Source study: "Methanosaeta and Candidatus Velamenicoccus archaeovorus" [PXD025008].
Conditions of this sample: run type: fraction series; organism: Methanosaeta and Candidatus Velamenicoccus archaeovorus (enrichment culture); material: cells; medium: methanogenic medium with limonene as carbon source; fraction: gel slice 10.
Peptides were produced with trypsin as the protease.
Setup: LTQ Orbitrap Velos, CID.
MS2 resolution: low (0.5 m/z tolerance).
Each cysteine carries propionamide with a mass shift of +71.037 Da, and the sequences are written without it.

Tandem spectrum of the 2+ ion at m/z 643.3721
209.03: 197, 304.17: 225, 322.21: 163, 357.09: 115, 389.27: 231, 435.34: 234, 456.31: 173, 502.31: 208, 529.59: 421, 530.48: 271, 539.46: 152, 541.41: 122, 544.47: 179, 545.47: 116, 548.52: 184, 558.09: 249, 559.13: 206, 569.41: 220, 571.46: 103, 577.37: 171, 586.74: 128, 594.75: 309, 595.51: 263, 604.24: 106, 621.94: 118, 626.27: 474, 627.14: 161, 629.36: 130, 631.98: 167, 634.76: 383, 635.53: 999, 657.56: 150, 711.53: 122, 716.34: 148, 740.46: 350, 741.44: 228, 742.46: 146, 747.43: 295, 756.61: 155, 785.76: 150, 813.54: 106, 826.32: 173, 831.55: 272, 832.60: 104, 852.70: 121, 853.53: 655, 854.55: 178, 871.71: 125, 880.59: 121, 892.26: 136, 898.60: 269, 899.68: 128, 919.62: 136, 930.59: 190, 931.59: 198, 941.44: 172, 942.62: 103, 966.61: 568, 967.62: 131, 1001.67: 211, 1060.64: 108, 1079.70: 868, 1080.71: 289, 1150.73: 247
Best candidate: LDDADVIGVIKK
Confidence in the match: confident
Mods: none; Formula: C57H100N14O19; Precursor error: +0.6 ppm; Share of listed intensity explained: 15%; Residues whose order the peaks leave open: L1-D2, D3-A4, G8-V9, I10-K12
Marked peaks:
209.03: 197 ?, 304.17: 225 ?, 322.21: 163 ?, 357.09: 115 ?, 389.27: 231 ?, 435.34: 234 ?, 456.31: 173 ?, 502.31: 208 a5, 529.59: 421 y10++, 530.48: 271 ?, 539.46: 152 ?, 541.41: 122 ?, 544.47: 179 y5, 545.47: 116 ?, 548.52: 184 ?, 558.09: 249 ?, 559.13: 206 ?, 569.41: 220 ?, 571.46: 103 ?, 577.37: 171 ?, 586.74: 128 ?, 594.75: 309 ?, 595.51: 263 ?, 604.24: 106 ?, 621.94: 118 ?, 626.27: 474 ?, 627.14: 161 ?, 629.36: 130 b6, 631.98: 167 ?, 634.76: 383 precursor-H2O++, 635.53: 999 ?, 657.56: 150 y6, 711.53: 122 ?, 716.34: 148 ?, 740.46: 350 ?, 741.44: 228 ?, 742.46: 146 ?, 747.43: 295 ?, 756.61: 155 y7, 785.76: 150 ?, 813.54: 106 ?, 826.32: 173 ?, 831.55: 272 ?, 832.60: 104 ?, 852.70: 121 ?, 853.53: 655 ?, 854.55: 178 ?, 871.71: 125 y8, 880.59: 121 ?, 892.26: 136 ?, 898.60: 269 b9, 899.68: 128 b9 isotope, 919.62: 136 ?, 930.59: 190 ?, 931.59: 198 ?, 941.44: 172 ?, 942.62: 103 ?, 966.61: 568 ?, 967.62: 131 ?, 1001.67: 211 ?, 1060.64: 108 ?, 1079.70: 868 ?, 1080.71: 289 ?, 1150.73: 247 ?